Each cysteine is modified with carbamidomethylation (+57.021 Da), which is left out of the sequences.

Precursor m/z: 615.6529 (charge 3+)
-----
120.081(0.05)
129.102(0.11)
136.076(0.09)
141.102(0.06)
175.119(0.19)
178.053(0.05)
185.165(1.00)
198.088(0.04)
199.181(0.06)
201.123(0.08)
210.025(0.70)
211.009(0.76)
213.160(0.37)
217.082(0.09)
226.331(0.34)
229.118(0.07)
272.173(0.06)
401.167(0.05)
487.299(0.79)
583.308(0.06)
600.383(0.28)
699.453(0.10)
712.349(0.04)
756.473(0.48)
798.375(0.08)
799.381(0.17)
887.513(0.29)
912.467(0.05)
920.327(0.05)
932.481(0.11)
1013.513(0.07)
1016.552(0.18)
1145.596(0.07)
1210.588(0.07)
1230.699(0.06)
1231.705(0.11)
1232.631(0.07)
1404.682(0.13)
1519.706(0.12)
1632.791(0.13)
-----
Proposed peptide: VILDGDSEEMGVIPSKR
Confidence: 99%
From protein: Disks large homolog 2 (Dlg2, Q63622)
Organism: Rattus norvegicus
Precursor neutral mass: 1843.937 Da
Stretches of unproven order: V1-I2, G5-D6, P14-K16
Fragment matches: 175.119 is y1 | 185.165 is a2 | 201.123 is int(LD-CO) | 213.160 is b2 | 217.082 is int(SE) | 229.118 is int(LD) | 401.167 is int(LDGD) | 487.299 is y4 | 600.383 is y5 | 699.453 is y6 | 756.473 is y7 | 887.513 is y8 | 1016.552 is y9 | 1145.596 is y10 | 1232.631 is y11 | 1404.682 is y13 | 1519.706 is y14 | 1632.791 is y15

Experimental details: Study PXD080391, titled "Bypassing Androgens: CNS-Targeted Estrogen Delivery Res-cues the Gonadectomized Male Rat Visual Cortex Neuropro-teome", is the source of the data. Sample species: Rattus norvegicus. Sample conditions: strain: Brown Norway; material: visual cortex. Digestion protease: trypsin. The experiment used Orbitrap Exploris 480 as its mass spectrometer.